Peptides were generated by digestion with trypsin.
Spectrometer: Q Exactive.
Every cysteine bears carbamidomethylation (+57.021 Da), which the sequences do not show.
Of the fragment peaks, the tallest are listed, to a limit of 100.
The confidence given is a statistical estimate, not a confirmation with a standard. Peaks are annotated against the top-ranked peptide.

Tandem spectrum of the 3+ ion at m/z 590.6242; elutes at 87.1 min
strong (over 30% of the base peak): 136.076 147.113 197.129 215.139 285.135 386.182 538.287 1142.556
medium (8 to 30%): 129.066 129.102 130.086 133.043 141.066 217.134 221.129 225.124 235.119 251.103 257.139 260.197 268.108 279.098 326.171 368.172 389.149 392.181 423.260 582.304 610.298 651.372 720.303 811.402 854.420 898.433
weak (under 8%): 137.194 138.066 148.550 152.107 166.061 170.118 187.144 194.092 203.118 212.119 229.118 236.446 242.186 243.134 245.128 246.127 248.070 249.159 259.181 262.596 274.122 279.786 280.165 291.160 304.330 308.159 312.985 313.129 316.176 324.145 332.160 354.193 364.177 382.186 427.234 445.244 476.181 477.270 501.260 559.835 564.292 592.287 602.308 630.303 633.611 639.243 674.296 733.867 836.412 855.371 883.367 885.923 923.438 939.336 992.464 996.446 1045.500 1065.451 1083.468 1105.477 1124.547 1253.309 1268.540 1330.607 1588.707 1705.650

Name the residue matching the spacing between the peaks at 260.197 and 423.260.
Between the peaks lies a gap of 163.063, matching tyrosine (Y), for which the residue mass is 163.063.

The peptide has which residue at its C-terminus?
Lysine (K)

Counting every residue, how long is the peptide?
Peptide length = 14 residues.

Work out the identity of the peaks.
147.113 y1 +K
260.197 y2 +L
423.260 y3 +Y
538.287 y4 +D
651.372 y5 +L
811.402 y6 +C
898.433 y7 +S
1045.500 y8 +F
1142.556 y9 +P
243.134 b2 +EL
129.102 y1-H2O
130.086 y1-NH3
242.186 y2-H2O
1124.547 y9-H2O
225.124 b2-H2O
326.171 b3-H2O
610.298 b5-H2O
854.420 b7-H2O
215.139 a2
217.134 int. PF-CO
229.118 int. LD
235.119 int. HP
245.128 int. PF
246.127 int. CL-CO
248.070 int. SC
251.103 int. DY-CO
257.139 int. FH-CO
274.122 int. CL
279.098 int. DY
285.135 int. FH
332.160 int. PFS
368.172 int. TFH-H2O
382.186 int. FHP
386.182 int. TFH
389.149 int. CLD
392.181 int. LDY
476.181 int. SCLD
720.303 int. PFSCLD
133.043 imm. C(cam)
136.076 imm. Y

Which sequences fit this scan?
ELTFHPFSCLDYLK
Probability: 99%